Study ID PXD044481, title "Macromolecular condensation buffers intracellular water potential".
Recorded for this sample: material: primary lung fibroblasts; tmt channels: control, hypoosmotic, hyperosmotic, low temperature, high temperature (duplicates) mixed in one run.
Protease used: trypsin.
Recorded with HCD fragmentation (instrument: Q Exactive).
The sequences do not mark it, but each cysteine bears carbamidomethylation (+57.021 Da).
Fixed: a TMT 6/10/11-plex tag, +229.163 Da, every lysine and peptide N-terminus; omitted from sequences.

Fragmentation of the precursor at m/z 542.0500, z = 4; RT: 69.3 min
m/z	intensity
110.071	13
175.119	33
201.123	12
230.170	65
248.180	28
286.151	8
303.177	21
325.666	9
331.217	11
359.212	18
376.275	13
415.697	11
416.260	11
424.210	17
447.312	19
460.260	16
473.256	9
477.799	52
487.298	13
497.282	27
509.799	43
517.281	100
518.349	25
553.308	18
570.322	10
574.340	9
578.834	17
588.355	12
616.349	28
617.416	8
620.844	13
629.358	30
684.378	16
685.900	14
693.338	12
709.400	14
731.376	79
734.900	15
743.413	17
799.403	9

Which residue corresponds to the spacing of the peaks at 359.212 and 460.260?
The difference is 101.048, which corresponds to threonine (T), residue mass 101.048.

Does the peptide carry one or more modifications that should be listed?
Yep: oxidation on M11.

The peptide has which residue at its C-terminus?
The residue is arginine (R).

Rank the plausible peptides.
1) ETGVDLTKDNM[Oxidation]ALQR	90%

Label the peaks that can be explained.
y1 = 175.119, y2 = 303.177, y3 = 416.260, y4 = 487.298, b1 = 359.212, b2 = 460.260, b3 = 517.281, b4 = 616.349, b5 = 731.376, b9^2 = 709.400, y2-NH3 = 286.151, y6-CH4SO = 684.378, y7-CH4SO = 799.403, a1 = 331.217, a4 = 588.355, int TKD = 574.340, whole tag = 230.170

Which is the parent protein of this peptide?
Stress-70 protein, mitochondrial (Hspa9, P38647), residues 293 to 307.

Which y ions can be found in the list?
y1, y2, y3 and y4.